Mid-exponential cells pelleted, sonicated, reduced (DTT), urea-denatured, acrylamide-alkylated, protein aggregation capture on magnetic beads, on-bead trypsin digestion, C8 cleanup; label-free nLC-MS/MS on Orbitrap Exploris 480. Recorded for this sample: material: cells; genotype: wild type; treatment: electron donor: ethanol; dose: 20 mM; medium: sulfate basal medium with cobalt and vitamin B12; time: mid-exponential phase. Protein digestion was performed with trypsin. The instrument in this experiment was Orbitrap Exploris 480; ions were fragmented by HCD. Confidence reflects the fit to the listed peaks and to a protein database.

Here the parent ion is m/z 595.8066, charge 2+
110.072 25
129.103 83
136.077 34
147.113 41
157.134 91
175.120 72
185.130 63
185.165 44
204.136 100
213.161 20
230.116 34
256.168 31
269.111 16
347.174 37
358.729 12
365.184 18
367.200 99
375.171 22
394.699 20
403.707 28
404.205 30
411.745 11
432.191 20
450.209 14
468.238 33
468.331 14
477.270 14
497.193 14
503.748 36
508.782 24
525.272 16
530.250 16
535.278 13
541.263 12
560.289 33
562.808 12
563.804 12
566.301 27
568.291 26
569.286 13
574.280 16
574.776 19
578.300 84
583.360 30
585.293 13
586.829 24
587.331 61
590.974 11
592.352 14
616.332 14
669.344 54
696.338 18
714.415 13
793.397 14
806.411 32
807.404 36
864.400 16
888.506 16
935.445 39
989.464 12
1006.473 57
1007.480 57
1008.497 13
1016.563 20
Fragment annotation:
110.072	imm(H)
136.077	imm(Y)
157.134	a2
175.120	y1
185.130	b2
256.168	b3
367.200	b4-H2O
394.699	y6-H2O²⁺
403.707	y6²⁺
503.748	y8²⁺
560.289	y9²⁺
568.291	y4
669.344	y5
806.411	y6
935.445	y7
989.464	y8-NH3
1006.473	y8
1007.480	y8 M+1
Peptide call: ALAEHTYVMR
Confidence: very high, 99%
PTMs: none; Chemical formula: C52H83N15O15S; Backbone bonds with an ion: 7 of 9; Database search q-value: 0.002; Protein: Spore protein YkvP/CgeB glycosyl transferase-like domain-containing protein (C3Y92_13345, A0A4P6HLS8); Position in protein: 330-339; Observed mass: 1189.599 Da